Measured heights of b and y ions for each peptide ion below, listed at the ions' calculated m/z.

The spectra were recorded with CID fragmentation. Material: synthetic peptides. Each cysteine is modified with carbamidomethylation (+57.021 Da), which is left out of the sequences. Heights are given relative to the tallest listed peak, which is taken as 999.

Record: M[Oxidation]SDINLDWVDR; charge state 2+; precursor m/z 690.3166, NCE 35
235.075 120 b2
290.146 197 y2
350.102 206 b3
389.214 288 y3
402.206 11 y6^2
459.227 2 y7^2
463.186 204 b4
573.283 108 y9^2
575.294 999 y4
577.229 161 b5
690.313 1 b6
690.321 1 y5
803.405 307 y6
805.340 192 b7
917.448 874 y7
991.419 140 b8
1030.532 249 y8
1090.487 127 b9
1145.559 206 y9
1205.514 100 b10
1232.591 33 y10

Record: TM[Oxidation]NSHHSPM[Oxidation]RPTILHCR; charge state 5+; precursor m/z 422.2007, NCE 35
158.074 9 y3^3
168.078 9 y2^2
175.119 63 y1
233.464 15 y5^3
236.608 45 y3^2
242.099 20 b6^3
249.090 49 b2
267.146 6 y6^3
271.110 15 b7^3
293.150 42 y4^2
294.116 46 b5^2
299.497 11 y7^3
303.461 7 b8^3
335.150 117 y2
349.692 20 y5^2
351.531 50 y8^3
352.473 20 b9^3
362.645 95 b6^2
400.216 107 y6^2
406.161 999 b7^2
432.894 177 y10^3
448.742 42 y7^2
461.904 241 y11^3
470.540 27 b12^3
472.209 94 y3
508.234 255 b13^3
526.793 14 y8^2
528.205 27 b9^2
553.277 60 y13^3
582.288 21 y14^3
585.293 147 y4
587.224 58 b5
591.615 15 b15^3
600.310 49 y9^2
606.256 20 b10^2
620.302 19 y15^3
648.837 33 y10^2
669.314 6 y16^3
692.353 4 y11^2
698.377 5 y5
705.306 10 b12^2
724.283 4 b6
760.882 5 y12^2
761.848 19 b13^2
799.424 3 y6
811.315 40 b7
896.477 2 y7
966.935 2 b16^2
1003.467 1 y16^2

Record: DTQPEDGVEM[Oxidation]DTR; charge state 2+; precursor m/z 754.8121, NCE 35
217.082 3 b2
276.167 58 y2
345.140 53 b3
391.194 26 y3
412.184 1 y7^2
442.193 6 b4
469.698 1 y8^2
534.219 3 y9^2
538.229 66 y4
571.236 18 b5
582.745 449 y10^2
646.775 178 y11^2
667.272 222 y5
686.263 73 b6
697.299 20 y12^2
743.284 8 b7
766.340 23 y6
823.361 195 y7
842.353 84 b8
938.388 102 y8
971.395 28 b9
1067.431 22 y9
1118.431 18 b10
1164.484 999 y10
1233.458 32 b11
1292.542 4 y11
1334.505 12 b12

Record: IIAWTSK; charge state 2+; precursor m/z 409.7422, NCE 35
147.113 1 y1
227.175 296 b2
234.145 4 y2
261.140 1 y4^2
296.658 1 y5^2
298.213 24 b3
335.193 8 y3
353.200 3 y6^2
484.292 4 b4
521.272 49 y4
585.340 2 b5
592.309 999 y5
672.372 1 b6
705.393 54 y6

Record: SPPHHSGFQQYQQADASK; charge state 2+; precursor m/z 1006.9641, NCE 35
305.182 27 y3
419.204 89 b4
488.225 36 b9^2
491.246 115 y5
556.263 132 b5
643.295 202 b6
657.310 26 y11^2
697.815 70 b12^2
700.316 185 b7
729.336 142 y13^2
747.363 286 y7
797.866 179 y14^2
847.385 183 b8
866.395 137 y15^2
890.395 230 b16^2
910.427 661 y8
914.922 588 y16^2
933.911 228 b17^2
963.448 999 y17^2
975.443 362 b9
1038.485 91 y9
1103.502 165 b10
1166.544 97 y10
1266.565 239 b11
1313.612 81 y11
1370.634 180 y12
1394.624 169 b12
1457.666 438 y13
1522.682 185 b13
1593.719 84 b14
1594.724 372 y14
1708.746 176 b15
1731.783 544 y15
1828.836 57 y16

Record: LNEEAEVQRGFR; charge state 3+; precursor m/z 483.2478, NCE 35
175.119 15 y1
190.108 1 y3^2
228.134 143 b2
268.159 12 y4^2
322.187 1 y2
332.188 23 y5^2
357.177 42 b3
379.209 18 y3
381.722 162 y6^2
446.243 139 y7^2
481.762 16 y8^2
486.219 1 b4
535.267 5 b9^2
535.310 5 y4
546.283 251 y9^2
557.257 6 b5
563.778 1 b10^2
610.805 999 y10^2
663.369 2 y5
667.826 325 y11^2
686.299 4 b6
762.437 1 y6
785.368 1 b7
913.426 2 b8

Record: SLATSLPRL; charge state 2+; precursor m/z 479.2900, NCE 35
201.123 438 b2
272.160 238 b3
288.203 18 y2
293.190 1 y5^2
343.713 12 y6^2
373.208 308 b4
379.232 143 y7^2
385.256 784 y3
413.743 126 b8^2
435.774 11 y8^2
460.240 147 b5
498.340 358 y4
573.324 319 b6
585.372 574 y5
670.377 13 b7
686.420 564 y6
757.457 999 y7
826.478 33 b8
870.541 1 y8

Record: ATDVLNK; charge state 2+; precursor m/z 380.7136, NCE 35
147.113 262 y1
173.092 355 b2
237.158 9 y4^2
261.156 34 y2
288.119 20 b3
294.671 129 y5^2
345.195 10 y6^2
374.240 35 y3
387.187 9 b4
473.308 9 y4
500.271 13 b5
588.335 999 y5
614.314 150 b6

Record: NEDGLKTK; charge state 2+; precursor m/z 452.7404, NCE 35
147.113 36 y1
244.093 274 b2
245.173 38 y4^2
248.160 158 y2
273.684 16 y5^2
329.164 2 b6^2
331.198 33 y6^2
359.120 135 b3
376.255 97 y3
379.688 4 b7^2
395.719 162 y7^2
416.141 28 b4
489.340 29 y4
529.225 92 b5
546.361 401 y5
657.320 36 b6
661.388 999 y6
758.368 84 b7
790.430 63 y7